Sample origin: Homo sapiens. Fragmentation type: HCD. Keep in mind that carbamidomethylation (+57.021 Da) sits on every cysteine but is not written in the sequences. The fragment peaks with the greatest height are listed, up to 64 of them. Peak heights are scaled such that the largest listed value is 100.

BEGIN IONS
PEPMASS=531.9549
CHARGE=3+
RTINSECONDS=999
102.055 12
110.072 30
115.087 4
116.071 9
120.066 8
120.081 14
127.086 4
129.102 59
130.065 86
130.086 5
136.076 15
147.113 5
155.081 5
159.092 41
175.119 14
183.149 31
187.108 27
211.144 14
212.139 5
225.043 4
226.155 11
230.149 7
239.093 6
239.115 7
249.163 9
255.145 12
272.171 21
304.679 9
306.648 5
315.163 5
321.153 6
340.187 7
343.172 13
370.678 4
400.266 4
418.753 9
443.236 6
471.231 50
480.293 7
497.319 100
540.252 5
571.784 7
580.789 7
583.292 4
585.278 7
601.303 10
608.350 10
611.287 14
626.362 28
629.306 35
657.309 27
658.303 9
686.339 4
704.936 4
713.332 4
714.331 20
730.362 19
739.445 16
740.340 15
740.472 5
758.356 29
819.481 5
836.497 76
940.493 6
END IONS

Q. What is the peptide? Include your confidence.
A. RGEQWTPIEPKPR (confidence 99%)

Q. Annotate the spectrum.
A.
* 175.119 = y1
* 272.171 = y2
* 400.266 = y3
* 497.319 = y4
* 249.163 = y4++
* 626.362 = y5
* 739.445 = y6
* 836.497 = y7
* 418.753 = y7++
* 343.172 = b3
* 471.231 = b4
* 657.309 = b5
* 758.356 = b6
* 255.145 = y2-NH3
* 480.293 = y4-NH3
* 608.350 = y5-H2O
* 304.679 = y5-H2O++
* 740.340 = b6-H2O
* 370.678 = b6-H2O++
* 443.236 = a4
* 730.362 = a6
* 183.149 = int PI-CO
* 211.144 = int PI
* 226.155 = int PK
* 340.187 = int PIE
* 102.055 = Imm-E
* 159.092 = Imm-W

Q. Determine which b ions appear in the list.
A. b3, b4, b5 and b6.

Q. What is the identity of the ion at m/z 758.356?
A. The identity of the m/z 758.356 peak is b6: the first 6 residues (RGEQWT), charge 1+.